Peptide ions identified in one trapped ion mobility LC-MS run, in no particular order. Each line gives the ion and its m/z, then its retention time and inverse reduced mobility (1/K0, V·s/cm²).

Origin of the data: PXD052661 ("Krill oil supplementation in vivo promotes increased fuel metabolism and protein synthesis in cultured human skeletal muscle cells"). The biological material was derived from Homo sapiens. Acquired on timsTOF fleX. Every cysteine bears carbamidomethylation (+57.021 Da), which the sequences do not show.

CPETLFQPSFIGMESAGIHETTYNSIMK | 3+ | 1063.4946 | 46.3 min | 1.003
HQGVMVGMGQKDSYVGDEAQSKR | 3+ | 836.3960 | 13.5 min | 0.987
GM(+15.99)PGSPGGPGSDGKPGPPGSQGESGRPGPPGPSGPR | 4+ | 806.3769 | 14.3 min | 0.955
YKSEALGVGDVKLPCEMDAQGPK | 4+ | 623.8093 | 27.8 min | 0.857
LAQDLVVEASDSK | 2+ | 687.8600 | 21.8 min | 0.883
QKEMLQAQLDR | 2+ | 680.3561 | 14.0 min | 0.888
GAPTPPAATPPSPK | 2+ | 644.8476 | 15.1 min | 0.868
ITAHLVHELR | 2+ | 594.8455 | 12.6 min | 0.880
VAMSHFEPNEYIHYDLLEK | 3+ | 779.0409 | 34.4 min | 0.955
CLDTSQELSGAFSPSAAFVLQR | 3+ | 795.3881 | 46.0 min | 0.997
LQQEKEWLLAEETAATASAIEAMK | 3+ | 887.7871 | 48.5 min | 0.922
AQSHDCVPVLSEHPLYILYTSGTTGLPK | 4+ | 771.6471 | 42.1 min | 0.949
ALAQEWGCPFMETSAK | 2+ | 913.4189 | 34.2 min | 1.009
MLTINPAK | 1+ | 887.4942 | 17.9 min | 1.252
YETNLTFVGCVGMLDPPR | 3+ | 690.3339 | 45.0 min | 0.859
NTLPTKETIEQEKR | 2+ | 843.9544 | 10.4 min | 0.987
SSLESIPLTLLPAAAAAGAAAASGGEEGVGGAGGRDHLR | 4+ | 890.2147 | 50.1 min | 1.002
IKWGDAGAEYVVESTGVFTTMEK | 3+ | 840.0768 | 44.0 min | 0.871
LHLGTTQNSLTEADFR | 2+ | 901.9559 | 25.1 min | 1.012
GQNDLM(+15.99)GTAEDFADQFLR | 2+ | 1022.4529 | 48.9 min | 1.047
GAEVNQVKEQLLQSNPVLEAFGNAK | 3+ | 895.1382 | 44.1 min | 0.936
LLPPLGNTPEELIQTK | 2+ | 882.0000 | 41.5 min | 1.013
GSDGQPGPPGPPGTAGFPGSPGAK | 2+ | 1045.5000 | 24.0 min | 1.047
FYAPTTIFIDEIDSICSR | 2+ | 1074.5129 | 57.6 min | 1.108
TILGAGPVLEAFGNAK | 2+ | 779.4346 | 42.8 min | 0.964
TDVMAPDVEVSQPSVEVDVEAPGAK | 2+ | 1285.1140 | 36.5 min | 1.190
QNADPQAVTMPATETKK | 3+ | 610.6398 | 13.7 min | 0.865
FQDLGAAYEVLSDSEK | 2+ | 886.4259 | 37.1 min | 1.016
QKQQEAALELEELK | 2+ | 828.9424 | 22.4 min | 0.971
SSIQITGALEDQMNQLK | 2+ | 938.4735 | 37.6 min | 1.022
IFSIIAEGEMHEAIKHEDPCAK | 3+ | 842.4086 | 28.0 min | 0.963
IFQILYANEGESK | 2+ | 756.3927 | 32.1 min | 0.940
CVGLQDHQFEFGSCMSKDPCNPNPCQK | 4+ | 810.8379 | 25.1 min | 0.918
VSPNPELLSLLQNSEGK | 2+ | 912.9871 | 41.8 min | 1.019
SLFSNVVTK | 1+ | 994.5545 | 25.1 min | 1.275
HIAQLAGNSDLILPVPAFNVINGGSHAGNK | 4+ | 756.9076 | 45.0 min | 0.935
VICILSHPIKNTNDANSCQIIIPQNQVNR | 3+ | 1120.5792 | 30.0 min | 1.064
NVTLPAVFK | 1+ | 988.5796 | 31.9 min | 1.275
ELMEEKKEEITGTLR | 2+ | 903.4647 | 17.9 min | 1.028
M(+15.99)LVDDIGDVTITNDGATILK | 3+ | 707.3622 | 43.1 min | 0.903